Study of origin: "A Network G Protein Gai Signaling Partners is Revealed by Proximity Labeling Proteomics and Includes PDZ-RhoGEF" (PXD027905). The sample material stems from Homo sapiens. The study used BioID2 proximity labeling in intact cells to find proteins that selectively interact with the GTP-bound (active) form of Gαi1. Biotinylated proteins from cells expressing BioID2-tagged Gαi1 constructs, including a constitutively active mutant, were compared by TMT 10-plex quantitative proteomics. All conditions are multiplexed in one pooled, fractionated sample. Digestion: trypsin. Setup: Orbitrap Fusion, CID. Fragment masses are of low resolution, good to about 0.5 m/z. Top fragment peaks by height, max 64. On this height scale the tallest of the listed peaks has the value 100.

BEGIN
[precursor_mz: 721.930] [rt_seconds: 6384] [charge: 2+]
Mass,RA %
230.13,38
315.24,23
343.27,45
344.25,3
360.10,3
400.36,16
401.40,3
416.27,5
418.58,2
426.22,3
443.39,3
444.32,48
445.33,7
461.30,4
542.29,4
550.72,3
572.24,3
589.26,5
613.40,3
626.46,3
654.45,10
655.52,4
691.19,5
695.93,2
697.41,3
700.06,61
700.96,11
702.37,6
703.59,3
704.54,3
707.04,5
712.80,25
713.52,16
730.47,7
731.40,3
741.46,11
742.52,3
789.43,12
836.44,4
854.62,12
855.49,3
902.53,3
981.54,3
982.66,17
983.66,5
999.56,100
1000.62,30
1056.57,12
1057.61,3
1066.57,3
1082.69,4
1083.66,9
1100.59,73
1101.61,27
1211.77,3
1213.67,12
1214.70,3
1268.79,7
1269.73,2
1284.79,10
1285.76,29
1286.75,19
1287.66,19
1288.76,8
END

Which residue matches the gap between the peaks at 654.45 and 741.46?
Taking the difference yields 87.01, in agreement with serine (S), residue mass 87.03.

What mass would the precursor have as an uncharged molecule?
With 1.00728 as the proton mass, (m/z − 1.00728) × 2 = 1441.845 Da.

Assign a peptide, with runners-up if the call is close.
[+229.1629]-ISHSSLTSLLR
Chance of being right: 98%

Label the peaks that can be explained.
789.43 = y7; 1100.59 = y10; 343.27 = b1; 654.45 = b4; 741.46 = b5; 854.62 = b6; 1268.79 = b10; 1082.69 = y10-H2O; 1083.66 = y10-NH3; 836.44 = b6-H2O; 315.24 = a1; 626.46 = a4; 712.80 = parent-H2O 2+; 655.52 = b4 isotope; 742.52 = b5 isotope; 855.49 = b6 isotope; 1101.61 = y10 isotope; 1269.73 = b10 isotope

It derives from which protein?
KICSTOR complex protein SZT2 (SZT2, Q5T011), residues 612 to 622.

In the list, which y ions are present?
y7 and y10.

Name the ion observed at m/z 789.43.
m/z 789.43 is due to y7, that is, the last 7 residues (SLTSLLR), charge 1+.

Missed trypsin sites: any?
Missed cleavages: none.